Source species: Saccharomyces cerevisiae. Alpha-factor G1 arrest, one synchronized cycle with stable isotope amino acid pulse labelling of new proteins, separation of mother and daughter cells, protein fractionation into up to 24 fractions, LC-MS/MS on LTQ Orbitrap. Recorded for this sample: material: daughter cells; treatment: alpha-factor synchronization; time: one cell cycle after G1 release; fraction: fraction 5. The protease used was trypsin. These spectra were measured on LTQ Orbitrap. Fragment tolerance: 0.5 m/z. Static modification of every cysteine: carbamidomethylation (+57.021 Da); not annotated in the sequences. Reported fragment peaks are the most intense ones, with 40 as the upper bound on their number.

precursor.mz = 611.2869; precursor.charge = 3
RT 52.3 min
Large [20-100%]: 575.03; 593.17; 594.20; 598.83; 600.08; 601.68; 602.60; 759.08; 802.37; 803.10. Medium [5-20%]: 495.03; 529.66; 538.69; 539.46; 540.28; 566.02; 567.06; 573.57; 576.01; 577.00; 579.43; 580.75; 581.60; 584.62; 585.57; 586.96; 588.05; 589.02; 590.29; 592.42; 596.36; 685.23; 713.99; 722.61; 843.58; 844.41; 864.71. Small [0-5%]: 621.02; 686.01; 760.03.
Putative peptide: NNSFEHDNLEKDIEK
P(correct): 0.99
Calculated mass: 1830.8384 Da
Precursor mass error: +0.2 ppm
Source protein: Ribosome quality control complex subunit 2 (RQC2, Q12532)
Peak assignments:
y8^2+	495.03
y14^3+	573.57
y10^2+	621.02
y12^2+	759.08
y13^2+	802.37
b14^2+	843.58